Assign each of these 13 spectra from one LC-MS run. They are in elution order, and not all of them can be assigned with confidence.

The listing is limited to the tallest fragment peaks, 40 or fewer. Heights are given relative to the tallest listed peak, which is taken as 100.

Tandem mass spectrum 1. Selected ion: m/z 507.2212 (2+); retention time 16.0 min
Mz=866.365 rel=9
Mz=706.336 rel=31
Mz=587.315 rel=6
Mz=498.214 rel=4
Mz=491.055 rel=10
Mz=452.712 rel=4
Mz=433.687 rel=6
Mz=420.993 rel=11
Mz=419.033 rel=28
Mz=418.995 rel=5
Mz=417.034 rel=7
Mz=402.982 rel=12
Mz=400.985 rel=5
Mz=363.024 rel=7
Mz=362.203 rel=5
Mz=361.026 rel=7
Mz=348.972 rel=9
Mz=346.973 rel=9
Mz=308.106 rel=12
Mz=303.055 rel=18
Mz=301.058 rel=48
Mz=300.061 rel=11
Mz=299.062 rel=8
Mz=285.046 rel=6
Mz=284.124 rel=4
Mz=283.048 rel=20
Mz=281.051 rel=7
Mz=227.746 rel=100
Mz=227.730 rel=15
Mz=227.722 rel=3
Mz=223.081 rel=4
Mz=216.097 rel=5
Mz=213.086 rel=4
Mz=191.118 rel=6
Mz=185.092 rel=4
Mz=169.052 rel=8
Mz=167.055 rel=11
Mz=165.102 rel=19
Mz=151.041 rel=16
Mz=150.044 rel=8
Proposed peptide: FC[+57.0215]TNESQK
Match probability: 90%
Other possibilities: none
PTMs: carbamidomethylation on C2 | Bond coverage: 3 of 7
Matched peaks:
* 362.203 = y3
* 706.336 = y6
* 866.365 = y7
* 433.687 = y7^2
* 308.106 = b2
* 498.214 = prec-H2O^2

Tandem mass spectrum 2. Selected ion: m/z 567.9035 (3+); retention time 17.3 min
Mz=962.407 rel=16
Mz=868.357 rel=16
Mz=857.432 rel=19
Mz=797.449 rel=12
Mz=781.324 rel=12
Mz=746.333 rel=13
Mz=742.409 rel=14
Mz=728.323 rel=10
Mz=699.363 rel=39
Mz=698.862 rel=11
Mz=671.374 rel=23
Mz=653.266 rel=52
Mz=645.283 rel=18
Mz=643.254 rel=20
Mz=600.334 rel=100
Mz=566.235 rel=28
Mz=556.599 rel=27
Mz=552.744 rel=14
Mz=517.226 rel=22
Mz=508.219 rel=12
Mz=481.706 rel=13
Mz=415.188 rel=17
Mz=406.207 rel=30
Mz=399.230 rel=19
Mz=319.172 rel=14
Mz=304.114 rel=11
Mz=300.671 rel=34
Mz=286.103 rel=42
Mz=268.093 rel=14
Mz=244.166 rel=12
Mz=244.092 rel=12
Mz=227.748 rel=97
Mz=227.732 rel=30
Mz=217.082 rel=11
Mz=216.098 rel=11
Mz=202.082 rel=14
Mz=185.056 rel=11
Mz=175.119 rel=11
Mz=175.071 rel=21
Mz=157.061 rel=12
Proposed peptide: DSTISNESSQSC[+57.0215]SSGR
Match probability: 99%
Other possibilities: none
PTMs: carbamidomethylation on C12 | Bond coverage: 9 of 15
Matched peaks:
* 175.119 = y1
* 319.172 = y3
* 406.207 = y4
* 566.235 = y5
* 653.266 = y6
* 781.324 = y7
* 868.357 = y8
* 643.254 = y12^2
* 304.114 = b3
* 185.056 = b2-H2O
* 286.103 = b3-H2O
* 175.071 = a2
Probably co-isolated: KEGDGSATTDAAPATSPK, 3+, precursor 568.61. Ions: y2 244.166, y6 600.334, b7 645.283, y7 671.374, y8 742.409, b8 746.333, y9 857.432, b10 962.407

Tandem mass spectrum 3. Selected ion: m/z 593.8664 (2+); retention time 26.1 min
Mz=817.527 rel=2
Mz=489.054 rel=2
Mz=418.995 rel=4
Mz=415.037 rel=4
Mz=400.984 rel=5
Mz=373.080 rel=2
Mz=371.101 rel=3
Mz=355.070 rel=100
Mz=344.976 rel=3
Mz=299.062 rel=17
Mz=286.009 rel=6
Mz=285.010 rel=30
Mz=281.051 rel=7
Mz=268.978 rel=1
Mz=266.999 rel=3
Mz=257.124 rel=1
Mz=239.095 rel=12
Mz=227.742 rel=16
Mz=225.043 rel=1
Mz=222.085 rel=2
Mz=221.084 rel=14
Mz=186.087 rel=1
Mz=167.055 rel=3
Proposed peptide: NAVRALKSLSK
Match probability: 60%
Other possibilities: none
Matched peaks:
* 186.087 = b2

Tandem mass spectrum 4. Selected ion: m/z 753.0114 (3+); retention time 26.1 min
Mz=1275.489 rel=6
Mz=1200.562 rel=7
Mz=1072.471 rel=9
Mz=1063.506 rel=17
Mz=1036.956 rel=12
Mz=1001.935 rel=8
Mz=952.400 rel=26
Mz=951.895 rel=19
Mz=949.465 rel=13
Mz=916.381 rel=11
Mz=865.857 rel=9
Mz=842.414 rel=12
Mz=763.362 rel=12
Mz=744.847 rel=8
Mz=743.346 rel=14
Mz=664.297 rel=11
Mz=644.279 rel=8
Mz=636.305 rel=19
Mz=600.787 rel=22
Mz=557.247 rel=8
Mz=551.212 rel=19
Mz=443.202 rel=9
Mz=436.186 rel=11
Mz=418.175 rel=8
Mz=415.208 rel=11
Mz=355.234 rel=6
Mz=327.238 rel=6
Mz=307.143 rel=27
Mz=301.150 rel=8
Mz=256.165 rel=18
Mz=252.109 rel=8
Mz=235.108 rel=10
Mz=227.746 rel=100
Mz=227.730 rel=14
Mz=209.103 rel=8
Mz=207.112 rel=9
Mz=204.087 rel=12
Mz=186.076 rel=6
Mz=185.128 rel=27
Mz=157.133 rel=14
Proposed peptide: IAAVATAQQQYDSDTSC[+57.0215]HYK
Match probability: 90%
Other possibilities: none
PTMs: carbamidomethylation on C17 | Bond coverage: 7 of 19
Matched peaks:
* 1275.489 = y10
* 865.857 = y14^2
* 916.381 = y15^2
* 951.895 = y16^2
* 1036.956 = y18^2
* 1072.471 = y19^2
* 185.128 = b2
* 256.165 = b3
* 355.234 = b4
* 157.133 = a2
* 327.238 = a4
* 301.150 = int(TAQ)
* 952.400 = y16^2 iso1

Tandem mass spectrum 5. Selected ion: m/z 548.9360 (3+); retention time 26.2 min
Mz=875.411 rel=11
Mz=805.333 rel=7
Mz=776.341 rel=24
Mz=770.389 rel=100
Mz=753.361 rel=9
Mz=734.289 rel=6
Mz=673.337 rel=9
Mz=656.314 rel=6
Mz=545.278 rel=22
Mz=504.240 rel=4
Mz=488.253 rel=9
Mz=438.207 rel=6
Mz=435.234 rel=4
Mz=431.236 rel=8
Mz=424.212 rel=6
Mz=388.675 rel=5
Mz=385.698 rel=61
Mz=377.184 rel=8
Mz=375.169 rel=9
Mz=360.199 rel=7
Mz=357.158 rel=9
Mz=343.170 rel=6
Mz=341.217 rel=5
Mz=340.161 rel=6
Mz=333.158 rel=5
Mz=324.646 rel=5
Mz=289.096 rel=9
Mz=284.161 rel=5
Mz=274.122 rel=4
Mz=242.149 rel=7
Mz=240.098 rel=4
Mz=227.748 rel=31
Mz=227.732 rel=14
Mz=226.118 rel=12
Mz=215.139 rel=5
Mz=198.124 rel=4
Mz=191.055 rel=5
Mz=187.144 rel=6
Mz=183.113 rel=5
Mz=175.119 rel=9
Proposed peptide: ITC[+57.0215]LC[+57.0215]QVPQNAANR
Match probability: 99%
Other possibilities: none
PTMs: carbamidomethylation on C3 and carbamidomethylation on C5 | Bond coverage: 10 of 13
Matched peaks:
* 175.119 = y1
* 360.199 = y3
* 431.236 = y4
* 545.278 = y5
* 673.337 = y6
* 770.389 = y7
* 385.698 = y7^2
* 435.234 = y8^2
* 424.212 = y11^3
* 215.139 = b2
* 375.169 = b3
* 488.253 = b4
* 776.341 = b6
* 875.411 = b7
* 343.170 = y3-NH3
* 656.314 = y6-NH3
* 753.361 = y7-NH3
* 377.184 = y7-NH3^2
* 357.158 = b3-H2O
* 187.144 = a2
* 198.124 = int(PQ-CO)
* 226.118 = int(PQ)
* 274.122 = int(C[+57.0215]L)
* 289.096 = int(C[+57.0215]Q)
* 340.161 = int(PQN)

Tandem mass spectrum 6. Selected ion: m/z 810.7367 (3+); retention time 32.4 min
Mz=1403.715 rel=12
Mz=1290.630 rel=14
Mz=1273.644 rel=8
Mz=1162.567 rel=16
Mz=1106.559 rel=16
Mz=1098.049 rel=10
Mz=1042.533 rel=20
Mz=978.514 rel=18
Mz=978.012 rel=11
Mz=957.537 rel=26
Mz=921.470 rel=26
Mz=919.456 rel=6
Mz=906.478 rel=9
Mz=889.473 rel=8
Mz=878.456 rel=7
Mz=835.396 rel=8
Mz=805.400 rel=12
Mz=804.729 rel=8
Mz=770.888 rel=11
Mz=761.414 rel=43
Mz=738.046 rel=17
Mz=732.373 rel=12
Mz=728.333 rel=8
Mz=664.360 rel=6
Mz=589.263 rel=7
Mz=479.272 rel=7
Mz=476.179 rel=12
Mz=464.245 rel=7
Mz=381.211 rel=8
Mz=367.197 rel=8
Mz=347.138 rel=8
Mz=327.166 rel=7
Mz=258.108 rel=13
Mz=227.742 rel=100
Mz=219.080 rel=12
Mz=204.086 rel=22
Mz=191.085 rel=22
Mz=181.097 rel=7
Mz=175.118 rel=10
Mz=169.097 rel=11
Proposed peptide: SMQELSTIHIQGSEQPSLTTSR
Match probability: 99%
Other possibilities: none
PTMs: none | Bond coverage: 13 of 21
Matched peaks:
* 175.118 = y1
* 464.245 = y4
* 664.360 = y6
* 761.414 = y7
* 381.211 = y7^2
* 889.473 = y8
* 1162.567 = y11
* 1290.630 = y12
* 1403.715 = y13
* 770.888 = y14^2
* 921.470 = y17^2
* 978.012 = y18^2
* 1042.533 = y19^2
* 1106.559 = y20^2
* 738.046 = y20^3
* 219.080 = b2
* 347.138 = b3
* 476.179 = b4
* 589.263 = b5
* 835.396 = b15^2
* 1098.049 = y20-NH3^2
* 191.085 = a2
* 804.729 = prec-H2O^3
* 258.108 = int(QE)
* 978.514 = y18^2 iso1

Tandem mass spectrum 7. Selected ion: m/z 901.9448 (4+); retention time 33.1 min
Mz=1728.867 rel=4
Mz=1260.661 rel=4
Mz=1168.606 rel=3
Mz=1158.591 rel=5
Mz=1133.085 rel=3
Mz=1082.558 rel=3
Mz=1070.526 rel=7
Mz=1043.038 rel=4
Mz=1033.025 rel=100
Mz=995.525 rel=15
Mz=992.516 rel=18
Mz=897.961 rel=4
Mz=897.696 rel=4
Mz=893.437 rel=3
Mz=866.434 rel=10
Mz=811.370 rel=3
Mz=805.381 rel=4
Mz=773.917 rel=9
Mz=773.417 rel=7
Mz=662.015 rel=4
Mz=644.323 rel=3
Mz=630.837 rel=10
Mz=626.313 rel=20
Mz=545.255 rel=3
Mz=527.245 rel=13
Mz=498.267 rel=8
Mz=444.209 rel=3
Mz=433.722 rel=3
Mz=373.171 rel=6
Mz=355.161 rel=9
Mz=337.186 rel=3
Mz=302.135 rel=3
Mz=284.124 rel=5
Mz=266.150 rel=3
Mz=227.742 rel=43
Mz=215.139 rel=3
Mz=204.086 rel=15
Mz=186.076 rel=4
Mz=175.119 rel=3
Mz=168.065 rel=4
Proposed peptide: ITSVSTGNLC[+57.0215]TEEQTPPPRPEAYPIPTQTYTR
Match probability: 60%
Other possibilities: none
Matched peaks:
* 175.119 = y1
* 866.434 = y7
* 433.722 = y7^2
* 992.516 = y17^2
* 662.015 = y17^3
* 1043.038 = y18^2
* 215.139 = b2
* 897.696 = prec-NH3^4

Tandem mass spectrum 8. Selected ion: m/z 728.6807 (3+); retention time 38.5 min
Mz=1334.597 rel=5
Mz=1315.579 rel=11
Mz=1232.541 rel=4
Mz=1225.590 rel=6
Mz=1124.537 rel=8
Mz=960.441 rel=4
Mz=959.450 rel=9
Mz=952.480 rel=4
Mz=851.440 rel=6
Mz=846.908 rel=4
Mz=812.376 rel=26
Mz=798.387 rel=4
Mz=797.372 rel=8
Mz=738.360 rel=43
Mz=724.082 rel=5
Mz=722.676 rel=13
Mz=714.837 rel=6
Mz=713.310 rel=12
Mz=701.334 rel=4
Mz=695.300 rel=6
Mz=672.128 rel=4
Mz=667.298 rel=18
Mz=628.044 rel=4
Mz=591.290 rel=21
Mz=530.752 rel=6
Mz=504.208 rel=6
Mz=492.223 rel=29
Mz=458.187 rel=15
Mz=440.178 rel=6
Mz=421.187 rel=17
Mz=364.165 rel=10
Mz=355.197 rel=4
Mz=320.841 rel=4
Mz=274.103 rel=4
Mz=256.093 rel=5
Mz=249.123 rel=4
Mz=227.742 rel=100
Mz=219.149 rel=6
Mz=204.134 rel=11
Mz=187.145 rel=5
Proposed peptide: no peptide assigned

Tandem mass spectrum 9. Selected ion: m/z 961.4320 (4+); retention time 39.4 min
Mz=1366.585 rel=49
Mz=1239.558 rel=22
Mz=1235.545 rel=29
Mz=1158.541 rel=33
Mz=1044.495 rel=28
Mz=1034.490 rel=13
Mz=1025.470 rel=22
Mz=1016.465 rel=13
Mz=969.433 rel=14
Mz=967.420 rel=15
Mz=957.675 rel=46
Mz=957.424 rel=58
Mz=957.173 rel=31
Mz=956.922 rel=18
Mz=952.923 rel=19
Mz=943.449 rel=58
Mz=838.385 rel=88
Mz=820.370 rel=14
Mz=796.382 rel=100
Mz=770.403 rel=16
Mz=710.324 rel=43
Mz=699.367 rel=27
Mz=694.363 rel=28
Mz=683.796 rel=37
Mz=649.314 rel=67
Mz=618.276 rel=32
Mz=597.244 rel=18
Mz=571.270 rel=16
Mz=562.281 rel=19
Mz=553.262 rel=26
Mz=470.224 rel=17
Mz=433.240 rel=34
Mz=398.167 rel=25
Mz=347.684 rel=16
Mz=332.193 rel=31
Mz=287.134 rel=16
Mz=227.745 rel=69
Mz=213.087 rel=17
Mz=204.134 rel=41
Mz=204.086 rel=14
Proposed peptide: unknown

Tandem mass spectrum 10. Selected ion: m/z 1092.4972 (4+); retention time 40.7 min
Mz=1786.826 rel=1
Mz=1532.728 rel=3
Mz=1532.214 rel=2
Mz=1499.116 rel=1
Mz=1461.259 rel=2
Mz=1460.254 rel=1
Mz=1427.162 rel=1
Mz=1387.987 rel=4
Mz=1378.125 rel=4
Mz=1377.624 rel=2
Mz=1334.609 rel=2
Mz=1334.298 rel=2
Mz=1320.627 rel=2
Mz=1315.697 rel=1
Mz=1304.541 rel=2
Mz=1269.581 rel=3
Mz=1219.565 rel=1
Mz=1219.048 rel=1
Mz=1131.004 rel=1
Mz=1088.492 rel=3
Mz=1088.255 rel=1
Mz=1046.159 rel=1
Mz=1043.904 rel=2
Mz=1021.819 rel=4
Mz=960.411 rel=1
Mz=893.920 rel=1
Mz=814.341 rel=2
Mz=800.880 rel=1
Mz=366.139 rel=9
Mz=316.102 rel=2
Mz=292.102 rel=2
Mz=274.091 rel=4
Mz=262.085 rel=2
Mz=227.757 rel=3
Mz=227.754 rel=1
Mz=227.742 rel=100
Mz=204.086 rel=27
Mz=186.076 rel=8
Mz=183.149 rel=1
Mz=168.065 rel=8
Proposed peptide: TC[+57.0215]ASPDSIQTGDAPIVSETC[+57.0215]EVYVWGSNSSHQLVEGTQEK
Match probability: 60%
Other possibilities: none
Matched peaks:
* 800.880 = y15^2
* 1786.826 = y16
* 893.920 = y16^2
* 1219.048 = y21^2
* 1269.581 = y22^2
* 1377.624 = y24^2
* 1427.162 = y25^2
* 1532.214 = y27^2
* 1021.819 = y27^3
* 262.085 = b2
* 960.411 = b9
* 1304.541 = b13
* 814.341 = b8-H2O
* 1088.255 = prec-NH3^4
* 1378.125 = y24^2 iso1
* 1532.728 = y27^2 iso1

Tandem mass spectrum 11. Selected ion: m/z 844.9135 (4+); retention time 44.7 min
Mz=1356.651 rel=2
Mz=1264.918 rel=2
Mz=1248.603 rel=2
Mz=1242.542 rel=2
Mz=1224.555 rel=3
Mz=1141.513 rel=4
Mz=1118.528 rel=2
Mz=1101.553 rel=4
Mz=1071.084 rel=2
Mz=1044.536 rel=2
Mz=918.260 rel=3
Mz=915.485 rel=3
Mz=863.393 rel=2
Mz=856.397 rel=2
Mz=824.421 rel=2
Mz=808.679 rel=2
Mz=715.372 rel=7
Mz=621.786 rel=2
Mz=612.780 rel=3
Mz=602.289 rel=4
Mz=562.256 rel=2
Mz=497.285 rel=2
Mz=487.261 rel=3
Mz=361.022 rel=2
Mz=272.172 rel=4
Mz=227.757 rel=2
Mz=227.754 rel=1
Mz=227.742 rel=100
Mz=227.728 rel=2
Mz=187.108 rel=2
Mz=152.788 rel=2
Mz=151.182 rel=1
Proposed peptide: VSETSSHQDAVTIC[+57.0215]TLGIGTAFGESILDNTPR
Match probability: 90%
Other possibilities: none
PTMs: carbamidomethylation on C14 | Bond coverage: 11 of 31
Matched peaks:
* 272.172 = y2
* 487.261 = y4
* 602.289 = y5
* 715.372 = y6
* 915.485 = y8
* 1044.536 = y9
* 1101.553 = y10
* 824.421 = y16^2
* 187.108 = b2
* 1141.513 = b11
* 1242.542 = b12
* 621.786 = b12^2
* 562.256 = b11-H2O^2
* 1224.555 = b12-H2O
* 612.780 = b12-H2O^2
* 856.397 = b16-H2O^2

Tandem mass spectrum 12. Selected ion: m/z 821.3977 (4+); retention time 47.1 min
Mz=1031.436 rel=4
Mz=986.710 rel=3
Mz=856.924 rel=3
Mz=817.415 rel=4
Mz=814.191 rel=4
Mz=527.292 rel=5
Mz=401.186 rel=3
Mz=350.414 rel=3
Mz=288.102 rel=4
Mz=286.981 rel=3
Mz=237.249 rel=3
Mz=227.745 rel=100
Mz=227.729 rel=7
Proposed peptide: [+42.0106]-MNLASQSGEAGAGQLLFANFNQDNTSLAVGSK
Match probability: 60%
Other possibilities: none
Matched peaks:
* 856.924 = y16^2
* 288.102 = b2
* 401.186 = b3
* 1031.436 = b10

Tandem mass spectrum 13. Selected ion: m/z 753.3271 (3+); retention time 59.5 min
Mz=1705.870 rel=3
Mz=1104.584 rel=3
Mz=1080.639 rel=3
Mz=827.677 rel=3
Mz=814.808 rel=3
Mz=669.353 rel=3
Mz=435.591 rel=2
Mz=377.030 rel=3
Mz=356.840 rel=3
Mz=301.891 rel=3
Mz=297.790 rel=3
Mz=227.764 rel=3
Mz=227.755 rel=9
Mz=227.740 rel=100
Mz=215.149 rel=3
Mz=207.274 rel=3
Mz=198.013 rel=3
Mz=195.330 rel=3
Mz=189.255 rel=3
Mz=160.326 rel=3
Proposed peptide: AC[+57.0215]GLTSDC[+57.0215]C[+57.0215]EALSLALSC[+57.0215]NR
Match probability: 30%
Other possibilities: none
Matched peaks:
* 1104.584 = y10

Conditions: Cleavage enzyme: trypsin. How were the ions fragmented? By HCD.